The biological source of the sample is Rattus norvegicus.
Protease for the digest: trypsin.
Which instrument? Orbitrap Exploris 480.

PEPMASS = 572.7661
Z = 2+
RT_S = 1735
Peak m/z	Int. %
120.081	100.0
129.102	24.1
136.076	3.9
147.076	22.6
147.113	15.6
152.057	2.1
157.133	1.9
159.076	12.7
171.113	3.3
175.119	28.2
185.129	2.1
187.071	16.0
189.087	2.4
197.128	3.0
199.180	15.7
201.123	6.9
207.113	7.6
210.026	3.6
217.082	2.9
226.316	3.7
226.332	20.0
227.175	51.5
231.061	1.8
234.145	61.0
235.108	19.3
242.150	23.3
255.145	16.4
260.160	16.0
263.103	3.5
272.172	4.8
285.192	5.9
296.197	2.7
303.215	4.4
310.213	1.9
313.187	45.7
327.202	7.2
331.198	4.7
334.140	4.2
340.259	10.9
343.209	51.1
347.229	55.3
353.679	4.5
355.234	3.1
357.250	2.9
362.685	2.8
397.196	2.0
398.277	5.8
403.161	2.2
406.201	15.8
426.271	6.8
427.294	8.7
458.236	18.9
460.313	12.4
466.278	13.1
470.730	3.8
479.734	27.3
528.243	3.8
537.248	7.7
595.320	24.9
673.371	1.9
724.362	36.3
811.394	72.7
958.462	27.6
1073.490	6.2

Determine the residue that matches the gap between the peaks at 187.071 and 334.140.
Delta = 147.069; match: phenylalanine (F) (residue mass 147.068).

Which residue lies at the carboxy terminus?
Arginine [R].

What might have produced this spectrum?
ADFSEEYKR
Match confidence: 0.99

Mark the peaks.
120.081: imm F, 136.076: imm Y, 159.076: a2+, 175.119: y1+, 187.071: b2+, 189.087: SE-CO internal, 207.113: FS-CO internal, 217.082: SE internal, 235.108: FS internal, 263.103: DF internal, 303.215: y2+, 334.140: b3+, 353.679: y5-H2O++, 362.685: y5++, 397.196: y6-H2O++, 403.161: b4-H2O+, 406.201: y6++, 466.278: y3+, 470.730: y7-H2O++, 479.734: y7++, 528.243: y8-H2O++, 537.248: y8++, 595.320: y4+, 724.362: y5+, 811.394: y6+, 958.462: y7+, 1073.490: y8+

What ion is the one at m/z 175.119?
The ion at m/z 175.119 is y1+, corresponding to the last residue (R), charge 1+.

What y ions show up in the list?
y1, y2, y3, y4, y5, y6, y7 and y8.

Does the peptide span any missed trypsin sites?
The missed-cleavage count is 1, with no cut after K8.